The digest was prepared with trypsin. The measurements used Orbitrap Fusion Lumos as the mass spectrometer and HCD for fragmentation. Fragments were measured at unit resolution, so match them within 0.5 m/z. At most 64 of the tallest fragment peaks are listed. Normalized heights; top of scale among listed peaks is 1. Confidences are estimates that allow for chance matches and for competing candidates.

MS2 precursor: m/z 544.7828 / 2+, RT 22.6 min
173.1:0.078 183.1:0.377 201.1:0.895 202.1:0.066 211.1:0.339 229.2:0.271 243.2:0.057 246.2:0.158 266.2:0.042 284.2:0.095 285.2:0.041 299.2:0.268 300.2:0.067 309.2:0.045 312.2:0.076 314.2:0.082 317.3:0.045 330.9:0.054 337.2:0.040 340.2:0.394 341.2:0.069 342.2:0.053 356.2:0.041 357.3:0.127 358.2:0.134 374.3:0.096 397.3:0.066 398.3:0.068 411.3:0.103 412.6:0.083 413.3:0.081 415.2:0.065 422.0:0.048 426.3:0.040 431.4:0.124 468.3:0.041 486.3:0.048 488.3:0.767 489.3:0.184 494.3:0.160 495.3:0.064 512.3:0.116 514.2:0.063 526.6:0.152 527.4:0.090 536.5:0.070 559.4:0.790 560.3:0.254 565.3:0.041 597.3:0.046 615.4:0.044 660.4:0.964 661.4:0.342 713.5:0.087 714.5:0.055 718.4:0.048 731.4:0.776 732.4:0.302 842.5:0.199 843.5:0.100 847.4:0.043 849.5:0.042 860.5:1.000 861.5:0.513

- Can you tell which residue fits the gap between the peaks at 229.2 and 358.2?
  Taking the difference yields 129.0, in agreement with glutamate (E), residue mass 129.0.

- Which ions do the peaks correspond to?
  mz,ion
201.1,a2
211.1,b2-18
229.2,b2
246.2,y2
299.2,y3-18
317.3,y3
330.9,y8^2+
340.2,b3-18
356.2,y4-18
357.3,y4-17 or y9-18^2+
358.2,b3
374.3,y4
411.3,b4-18
413.3,y5-18
431.4,y5
488.3,y6
489.3,y6 isotope
512.3,b5-18
559.4,y7
560.3,y7 isotope
660.4,y8
661.4,y8 isotope
713.5,y9-18
731.4,y9
732.4,y9 isotope
842.5,y10-18
860.5,y10
861.5,y10 isotope

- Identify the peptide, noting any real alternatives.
  EVEATAGGGAVK
Assignment confidence: confident

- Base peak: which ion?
  You are looking at y10 at m/z 860.5, which corresponds to the last 10 residues (EATAGGGAVK), charge 1+.

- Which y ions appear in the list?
  y2, y3, y4, y5, y6, y7, y8, y9 and y10.

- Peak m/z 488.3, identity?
  At m/z 488.3 the ion is y6, which denotes the last 6 residues (GGGAVK), charge 1+.

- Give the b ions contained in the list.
  b2 and b3.